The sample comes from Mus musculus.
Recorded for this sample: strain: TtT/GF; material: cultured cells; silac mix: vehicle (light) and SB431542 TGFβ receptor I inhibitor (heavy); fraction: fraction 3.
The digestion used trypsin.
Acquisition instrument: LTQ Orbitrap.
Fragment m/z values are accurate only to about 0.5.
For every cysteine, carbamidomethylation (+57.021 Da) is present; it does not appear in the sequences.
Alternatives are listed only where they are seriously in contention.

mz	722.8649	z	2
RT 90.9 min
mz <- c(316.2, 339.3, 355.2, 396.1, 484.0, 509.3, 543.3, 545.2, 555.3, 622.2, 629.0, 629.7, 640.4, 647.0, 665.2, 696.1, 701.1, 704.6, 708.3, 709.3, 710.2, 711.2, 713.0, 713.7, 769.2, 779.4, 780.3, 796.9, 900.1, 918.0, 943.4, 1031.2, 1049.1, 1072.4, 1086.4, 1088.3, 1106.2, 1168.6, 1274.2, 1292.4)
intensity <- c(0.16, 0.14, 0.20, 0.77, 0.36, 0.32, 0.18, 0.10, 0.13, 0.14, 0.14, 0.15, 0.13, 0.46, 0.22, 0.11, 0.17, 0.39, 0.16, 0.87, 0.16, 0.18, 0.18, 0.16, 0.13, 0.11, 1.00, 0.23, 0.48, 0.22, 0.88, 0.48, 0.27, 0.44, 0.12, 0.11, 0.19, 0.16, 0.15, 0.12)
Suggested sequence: EGWEYASLIGWK[Label:13C(6)] (confidence 99%)
PTMs: a heavy SILAC label on K12; Formula: C63[13C]6H95N15O19; Calculated mass: 1443.7130 Da; Cleavages seen: 10 of 11; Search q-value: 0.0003; Protein match: Myoferlin (Myof, Q69ZN7); Protein positions: 1036-1047; Organism: Mus musculus; Residues whose order the peaks leave open: E1-G2
Assignments:
339.3: y2
355.2: y6^2 or b3-H2O
396.1: y3
484.0: b4-H2O
509.3: y4
622.2: y5
629.7: y10^2
647.0: b5-H2O
665.2: b5
709.3: y6
710.2: y6 isotope
713.7: parent-H2O^2
780.3: y7
943.4: y8
1031.2: b9-H2O
1049.1: b9
1072.4: y9
1088.3: b10-H2O
1106.2: b10
1292.4: b11